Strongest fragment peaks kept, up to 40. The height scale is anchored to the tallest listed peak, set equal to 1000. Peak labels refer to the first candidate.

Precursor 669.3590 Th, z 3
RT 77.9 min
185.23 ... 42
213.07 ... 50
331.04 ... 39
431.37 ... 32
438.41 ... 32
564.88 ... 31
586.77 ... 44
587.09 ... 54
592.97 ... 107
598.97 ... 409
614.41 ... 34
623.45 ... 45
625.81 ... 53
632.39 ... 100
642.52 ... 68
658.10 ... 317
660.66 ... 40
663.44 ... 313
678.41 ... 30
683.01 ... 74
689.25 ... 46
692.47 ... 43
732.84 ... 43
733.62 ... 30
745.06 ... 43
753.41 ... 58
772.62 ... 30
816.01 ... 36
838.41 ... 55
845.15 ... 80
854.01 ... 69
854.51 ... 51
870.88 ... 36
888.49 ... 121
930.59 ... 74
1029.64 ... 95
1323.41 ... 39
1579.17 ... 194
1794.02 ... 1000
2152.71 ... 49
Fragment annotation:
- y17, 1794.02
- y17^3, 598.97
- p-18^3, 663.44
- y15, 1579.17
- y17-18^2, 888.49
- y17-18^3, 592.97
- y10, 1029.64
- y13^2, 683.01
- y16^2, 854.01
- b6, 642.52
- b17^3, 587.09
- y6, 623.45
- b13^2, 692.47
- y14^2, 732.84
- a2, 185.23
- b15^2, 816.01
- y11^2, 564.88
- b14^2, 772.62
Match: LVSQDVHVVVGHIC(+57.02)SGATK
Confidence in the match: 99%
Other candidates: n/a
Mods: carbamidomethylation on C14 | Calculated mass: 2005.0415 Da | Backbone bonds with an ion: 11 of 18 | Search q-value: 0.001 | Organism: Desulfonema limicola | Precursor neutral mass: 2005.055 Da

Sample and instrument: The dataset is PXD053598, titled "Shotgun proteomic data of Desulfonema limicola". The sample was prepared from Desulfonema limicola str. Jadebusen. Proteolysis: trypsin. These spectra were measured on Bruker Daltonics amaZon series. Fragment tolerance: 0.5 m/z.